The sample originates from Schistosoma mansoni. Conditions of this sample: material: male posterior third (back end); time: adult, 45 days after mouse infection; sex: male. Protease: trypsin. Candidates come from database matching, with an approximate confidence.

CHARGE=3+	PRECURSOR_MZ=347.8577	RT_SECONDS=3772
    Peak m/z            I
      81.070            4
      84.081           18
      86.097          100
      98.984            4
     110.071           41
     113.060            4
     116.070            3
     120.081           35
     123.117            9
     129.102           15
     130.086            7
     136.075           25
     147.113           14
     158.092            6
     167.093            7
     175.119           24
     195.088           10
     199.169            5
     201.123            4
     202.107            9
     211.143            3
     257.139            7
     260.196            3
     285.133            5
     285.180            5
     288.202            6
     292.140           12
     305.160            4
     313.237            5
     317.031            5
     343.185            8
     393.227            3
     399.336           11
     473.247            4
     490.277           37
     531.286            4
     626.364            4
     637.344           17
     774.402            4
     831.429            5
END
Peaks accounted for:
175.119 → y1
393.227 → y3
490.277 → y4
637.344 → y5
774.402 → y6
831.429 → y7
211.143 → b2
158.092 → y1-17
305.160 → y2-17
473.247 → y4-17
167.093 → int. GH-28
195.088 → int. GH
257.139 → int. HF-28
285.133 → int. HF
292.140 → int. PGH
86.097 → Imm-L/I
110.071 → Imm-H
120.081 → Imm-F
Best match: IPGHFPAFR
Match confidence: 0.99
Mods: none
Explained intensity: 65%
Cleavages seen: 6 of 8
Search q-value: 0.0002
Residues the ladder does not order: I1-P2, A7-F8